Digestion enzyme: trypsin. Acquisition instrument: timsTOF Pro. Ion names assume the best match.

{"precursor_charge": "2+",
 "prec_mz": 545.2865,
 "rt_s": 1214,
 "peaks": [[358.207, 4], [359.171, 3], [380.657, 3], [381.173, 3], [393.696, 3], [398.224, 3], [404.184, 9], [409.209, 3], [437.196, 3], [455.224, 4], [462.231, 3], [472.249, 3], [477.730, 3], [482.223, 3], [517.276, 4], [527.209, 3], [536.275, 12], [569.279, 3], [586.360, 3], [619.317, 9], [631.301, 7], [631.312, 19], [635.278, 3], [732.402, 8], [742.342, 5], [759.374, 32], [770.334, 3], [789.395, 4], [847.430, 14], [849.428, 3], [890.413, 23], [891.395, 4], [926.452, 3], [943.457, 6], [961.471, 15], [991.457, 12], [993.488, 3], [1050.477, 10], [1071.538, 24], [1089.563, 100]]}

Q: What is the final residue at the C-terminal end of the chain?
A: Lysine, i.e. K.

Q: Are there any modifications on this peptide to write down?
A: No modifications to list.

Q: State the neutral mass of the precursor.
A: 1088.558 Da. Working: subtract the proton mass 1.00728 from the m/z, then multiply by 2.

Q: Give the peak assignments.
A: 358.207 (y4) | 472.249 (y5 +N) | 619.317 (y6 +F) | 732.402 (y7 +I) | 847.430 (y8 +D) | 961.471 (y9 +N) | 943.457 (b9) | 455.224 (y5-NH3) | 536.275 (p-H2O++) | 1089.563 (p)

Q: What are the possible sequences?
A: KNDIFNGPGK (confidence 99%)

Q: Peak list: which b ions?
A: b9.